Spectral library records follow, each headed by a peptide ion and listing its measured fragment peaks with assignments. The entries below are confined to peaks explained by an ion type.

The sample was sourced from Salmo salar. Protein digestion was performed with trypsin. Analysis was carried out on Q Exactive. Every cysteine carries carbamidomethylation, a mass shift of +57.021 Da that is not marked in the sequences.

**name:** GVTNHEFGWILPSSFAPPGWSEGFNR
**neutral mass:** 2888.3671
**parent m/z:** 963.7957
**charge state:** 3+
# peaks
159.092 / 0.114 = immonium W
175.119 / 0.063 = y1
185.091 / 0.064 = PS internal
201.123 / 0.053 = VT internal
254.113 / 0.154 = PSS-H2O internal
272.124 / 0.058 = PSS internal
419.190 / 0.027 = PSSF internal
490.229 / 0.075 = PSSFA internal
493.251 / 0.156 = y4
509.246 / 0.057 = b5
514.729 / 0.024 = b9^2
525.243 / 0.194 = y9^2
573.770 / 0.695 = y10^2
622.289 / 0.033 = y5
638.289 / 0.082 = b6
709.321 / 0.133 = y6
785.358 / 0.087 = b7
828.397 / 0.020 = b15-NH3^2
842.381 / 0.073 = b8
952.434 / 0.144 = y8
1000.462 / 0.057 = a9
1028.459 / 0.306 = b9
1049.483 / 0.349 = y9
1128.523 / 0.093 = y10-H2O
1129.515 / 0.133 = y10-NH3
1141.540 / 0.280 = b10
1146.533 / 1.000 = y10
1217.567 / 0.168 = y11
1237.605 / 0.059 = b11-NH3
1254.624 / 0.364 = b11
1635.762 / 0.153 = y15
Confidence in the match: almost certain, 99%